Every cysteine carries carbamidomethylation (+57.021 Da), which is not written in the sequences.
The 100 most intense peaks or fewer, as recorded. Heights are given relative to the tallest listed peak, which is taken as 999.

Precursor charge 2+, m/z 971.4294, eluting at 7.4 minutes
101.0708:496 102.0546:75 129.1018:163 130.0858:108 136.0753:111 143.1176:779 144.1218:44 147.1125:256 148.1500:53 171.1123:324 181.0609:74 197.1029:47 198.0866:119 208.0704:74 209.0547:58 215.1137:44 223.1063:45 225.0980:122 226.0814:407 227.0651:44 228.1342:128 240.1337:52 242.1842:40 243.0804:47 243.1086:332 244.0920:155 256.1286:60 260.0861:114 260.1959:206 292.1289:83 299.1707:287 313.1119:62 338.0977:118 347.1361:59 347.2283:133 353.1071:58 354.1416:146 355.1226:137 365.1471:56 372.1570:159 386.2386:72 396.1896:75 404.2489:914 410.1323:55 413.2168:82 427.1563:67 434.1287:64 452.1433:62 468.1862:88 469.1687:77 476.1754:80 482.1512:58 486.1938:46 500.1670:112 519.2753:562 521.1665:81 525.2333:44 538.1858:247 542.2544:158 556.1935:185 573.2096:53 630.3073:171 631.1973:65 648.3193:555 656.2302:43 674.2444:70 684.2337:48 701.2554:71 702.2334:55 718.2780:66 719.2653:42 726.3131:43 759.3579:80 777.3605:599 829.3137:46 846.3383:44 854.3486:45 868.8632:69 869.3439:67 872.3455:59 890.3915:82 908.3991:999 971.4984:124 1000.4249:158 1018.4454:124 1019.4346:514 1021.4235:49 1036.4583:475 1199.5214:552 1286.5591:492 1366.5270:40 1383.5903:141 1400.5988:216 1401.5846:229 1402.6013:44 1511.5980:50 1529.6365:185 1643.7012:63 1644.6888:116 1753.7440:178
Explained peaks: 101.0708 is imm(Q), 102.0546 is imm(E), 129.1018 is y1-H2O, 130.0858 is y1-NH3, 136.0753 is imm(Y), 143.1176 is a2, 144.1218 is a2 iso1, 147.1125 is y1, 171.1123 is b2, 215.1137 is QN-CO internal, 226.0814 is NE-H2O internal, 228.1342 is VQ internal, 242.1842 is y2-H2O, 243.1086 is QN internal, 244.0920 is NE internal, 260.0861 is DGS internal, 260.1959 is y2, 292.1289 is YQ internal, 299.1707 is b3, 347.1361 is NSY-H2O internal, 347.2283 is y3, 365.1471 is NSY internal, 386.2386 is y4-H2O, 396.1896 is b4-NH3, 404.2489 is y4, 413.2168 is b4, 486.1938 is QNEN internal, 519.2753 is y5, 525.2333 is b5-NH3, 542.2544 is b5, 630.3073 is y6-H2O, 648.3193 is y6, 777.3605 is y7, 890.3915 is y8-H2O, 908.3991 is y8, 1018.4454 is y9-H2O, 1019.4346 is y9-NH3, 1036.4583 is y9, 1199.5214 is y10, 1286.5591 is y11, 1400.5988 is y12, 1529.6365 is y13, 1753.7440 is y15-H2O
Interpretation: AVQNENSYQMEEDGSLK
Conf.: near certain, 99%
Modifications: none | Molecular formula: C79H124N22O33S | Theoretical neutral mass: 1940.8422 Da | Matched intensity: 71% | Cleavages seen: 15 of 16 | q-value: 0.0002

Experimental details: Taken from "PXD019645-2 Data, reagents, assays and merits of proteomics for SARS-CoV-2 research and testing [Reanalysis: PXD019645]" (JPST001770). The sample was digested using trypsin. Which instrument? Orbitrap Fusion Lumos.